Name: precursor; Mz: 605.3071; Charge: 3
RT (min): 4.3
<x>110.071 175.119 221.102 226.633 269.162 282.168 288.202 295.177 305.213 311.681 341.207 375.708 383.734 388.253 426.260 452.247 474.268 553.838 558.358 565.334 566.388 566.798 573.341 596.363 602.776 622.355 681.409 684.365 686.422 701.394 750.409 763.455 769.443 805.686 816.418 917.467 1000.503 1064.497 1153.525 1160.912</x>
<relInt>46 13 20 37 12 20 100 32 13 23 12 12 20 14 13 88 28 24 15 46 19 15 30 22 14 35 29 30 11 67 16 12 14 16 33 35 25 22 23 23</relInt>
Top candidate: [TMTpro]-M[Oxidation]LGQM[Oxidation]TDQVADLR
Estimated confidence: high, 99%
Modified residues: a TMTpro tag on the N-terminus, oxidation on M1 and oxidation on M5
Molecular formula: C68[13C]7H129N19[15N]2O26S2
Calculated monoisotopic mass: 1812.9035 Da
Share of listed intensity explained: 55%
Bonds covered: 11 of 12
Organism: Homo sapiens
Precursor neutral mass: 1812.899 Da
Order not shown by the fragments: A10-D11
Marked peaks: 288.202 y2, 452.247 b1, 701.394 y6, 565.334 b2, 917.467 y8, 622.355 b3, 816.418 y7, 573.341 y5, 684.365 y6-NH3, 474.268 y4, 1000.503 y9-CH4SO, 1064.497 y9, 750.409 b4, 558.358 b3-CH4SO, 305.213 whole tag, 175.119 y1

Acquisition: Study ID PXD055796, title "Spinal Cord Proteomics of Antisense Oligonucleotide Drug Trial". Origin (species): Homo sapiens. Recorded for this sample: run type: fraction series; material: spinal cord tissue; extract: high-pH reversed-phase peptide fraction; fraction: 54. Proteolytic enzyme: trypsin. Fragmentation by HCD; spectra measured on Orbitrap Astral.